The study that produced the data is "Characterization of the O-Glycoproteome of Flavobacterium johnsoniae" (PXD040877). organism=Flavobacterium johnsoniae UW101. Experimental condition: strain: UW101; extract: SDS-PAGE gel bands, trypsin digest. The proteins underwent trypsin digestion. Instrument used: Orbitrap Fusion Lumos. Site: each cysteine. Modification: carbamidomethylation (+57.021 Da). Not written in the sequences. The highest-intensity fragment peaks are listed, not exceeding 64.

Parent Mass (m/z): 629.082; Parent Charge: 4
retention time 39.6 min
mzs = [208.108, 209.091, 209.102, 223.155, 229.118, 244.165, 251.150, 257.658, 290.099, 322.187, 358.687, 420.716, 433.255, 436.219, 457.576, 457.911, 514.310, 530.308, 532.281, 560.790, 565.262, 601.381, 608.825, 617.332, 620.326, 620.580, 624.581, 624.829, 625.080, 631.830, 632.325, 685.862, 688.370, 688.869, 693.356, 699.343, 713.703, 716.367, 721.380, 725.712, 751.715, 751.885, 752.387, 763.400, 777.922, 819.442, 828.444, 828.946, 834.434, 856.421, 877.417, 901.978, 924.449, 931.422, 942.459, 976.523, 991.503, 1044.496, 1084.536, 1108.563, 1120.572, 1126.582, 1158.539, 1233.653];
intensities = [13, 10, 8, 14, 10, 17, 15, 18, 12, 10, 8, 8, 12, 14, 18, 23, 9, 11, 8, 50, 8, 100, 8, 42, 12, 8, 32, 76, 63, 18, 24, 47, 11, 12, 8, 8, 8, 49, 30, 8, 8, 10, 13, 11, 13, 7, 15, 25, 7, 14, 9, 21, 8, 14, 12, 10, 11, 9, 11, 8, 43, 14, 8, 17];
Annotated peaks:
208.108  b2-H2O
209.091  b2-NH3
209.102  int(AH)
223.155  int(HI-CO)
229.118  int(LD)
244.165  y2
251.150  int(HI)
257.658  y4^2
322.187  int(LAH)
358.687  y6^2
420.716  b7-H2O^2
436.219  b4-H2O
457.576  y12^3
457.911  y12^3 M+1
514.310  y4
532.281  y9^2
560.790  y10^2
565.262  b5-H2O
608.825  y11-NH3^2
617.332  y11^2
624.581  p-H2O^4
624.829  p-NH3^4
625.080  p-NH3^4 M+1
631.830  b11-H2O^2
632.325  b11-NH3^2
685.862  y12^2
688.370  b12-H2O^2
688.869  b12-NH3^2
693.356  b6-H2O
699.343  y6-NH3
716.367  y6
721.380  y13^2
725.712  y19^3
763.400  y20^3
777.922  y14^2
819.442  y15-H2O^2
828.444  y15^2
828.946  y15^2 M+1
901.978  y16^2
942.459  b8-NH3
976.523  y8
991.503  b18-H2O^2
1120.572  y10
1126.582  b10-NH3
1233.653  y11
Best hit: QPLDEKFTLAHIGSFLSDRNPK 99%
Chemical formula: C113H177N31O34 | Calculated monoisotopic mass: 2512.3074 Da | From protein: Alpha-glycosyltransferase-like protein Glycosyltransferase family 4 (Fjoh_2425, A5FH65) | Protein positions: 241-262 | Protein's organism: Flavobacterium johnsoniae | Measured neutral mass: 2512.299 Da